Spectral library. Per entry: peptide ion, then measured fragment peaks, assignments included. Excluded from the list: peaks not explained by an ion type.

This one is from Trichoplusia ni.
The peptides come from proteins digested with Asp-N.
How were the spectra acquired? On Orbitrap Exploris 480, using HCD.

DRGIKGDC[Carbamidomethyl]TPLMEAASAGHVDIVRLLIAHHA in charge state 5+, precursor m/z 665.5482
183.1495	353	internal PL-CO
211.1441	377	internal PL
227.1139	999	y2+
229.1178	211	internal DI
364.1735	162	y3+
371.6963	183	b7++
442.2403	360	b4+
498.6276	250	y13+++
502.2370	301	b9++
570.3339	340	b5+
594.0051	206	y17+++
607.3041	665	b11++
617.6853	159	y18+++
629.3770	169	y11++
642.5444	170	y30^5
660.7019	149	y19+++
662.1472	316	parent-NH3^5
662.3423	291	parent-NH3^5 13C
662.5460	159	parent-NH3^5 13C2
672.8229	419	b12++
678.9112	180	y12++
679.4114	244	y12++ 13C
704.3813	232	y20+++
704.7145	338	y20+++ 13C
737.3471	526	b13++
742.3881	261	b7+
747.4421	212	y13++
772.8636	289	b14++
774.4274	451	y22+++
775.9561	558	y14++
811.4760	217	y15++
811.9714	295	y15++ 13C
854.9839	614	y16++
855.4859	762	y16++ 13C
890.5041	495	y17++
926.0286	383	y18++
987.5238	337	b28+++
990.5436	247	y19++
1003.4654	225	b9+
1056.0680	330	y20++
Reliability: very high

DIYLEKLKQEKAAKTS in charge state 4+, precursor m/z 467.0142
136.0759	513	Imm-Y
189.0870	37	y2-H2O+
200.1399	29	internal KA
201.1234	999	a2+
207.0976	75	y2+
215.1388	25	internal LE-CO
229.1183	73	b2+
240.1344	63	internal EK-H2O
243.1346	26	internal LE
249.1598	314	internal IY-CO
258.1447	19	internal EK
271.1768	20	internal KAA
277.1549	106	internal IY
335.1935	20	y3+
371.2292	32	internal LEK
406.2306	19	y4+
454.2653	29	y12+++
477.2652	33	y5+
491.9589	106	y13+++
495.7825	21	y9++
546.3142	224	y14+++
552.3263	48	y10++
605.3619	32	y6+
616.3730	99	y11++
671.8907	60	y12-H2O++
680.8940	158	y12++
737.4362	57	y13++
862.4637	20	y8+
990.5613	23	y9+
Reliability: very high

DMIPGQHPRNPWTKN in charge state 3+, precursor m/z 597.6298
133.0610	117	y1+
212.1394	47	internal TK-H2O
219.0799	943	a2+
230.1501	130	internal TK
247.0747	799	b2+
261.1562	171	y2+
283.1404	185	internal PGQ
360.1589	46	b3+
362.2038	87	y3+
420.1985	168	internal PGQH
477.9126	182	y12+++
575.2994	54	y9++
645.3365	52	y5+
667.8406	58	y11++
668.3431	72	y11++ 13C
707.3624	106	y12-H2O++
707.8528	258	y12-NH3++
708.3541	262	y12-NH3++ 13C
716.3666	999	y12++
772.9089	90	y13++
995.5065	75	y8-NH3+
1012.5330	270	y8+
1149.5929	77	y9+
Reliability: very high

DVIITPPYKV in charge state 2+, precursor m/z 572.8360
136.0759	71	Imm-Y
171.1128	29	internal TP-CO
187.1078	534	a2+
199.1076	44	internal TP
199.1806	155	internal II-CO
215.1028	491	b2+
227.1757	88	internal II
246.1816	86	y2+
261.1235	41	internal PY
292.1662	27	internal YK
328.1869	195	b3+
328.2232	37	internal IIT
358.1749	68	internal PPY
389.2200	53	internal PYK
409.2447	41	y3+
486.2717	218	internal PPYK
506.2979	96	y4+
603.3504	999	y5+
686.3875	41	y6-H2O+
704.3990	275	y6+
799.4708	47	y7-H2O+
817.4828	135	y7+
930.5663	154	y8+
Reliability: very high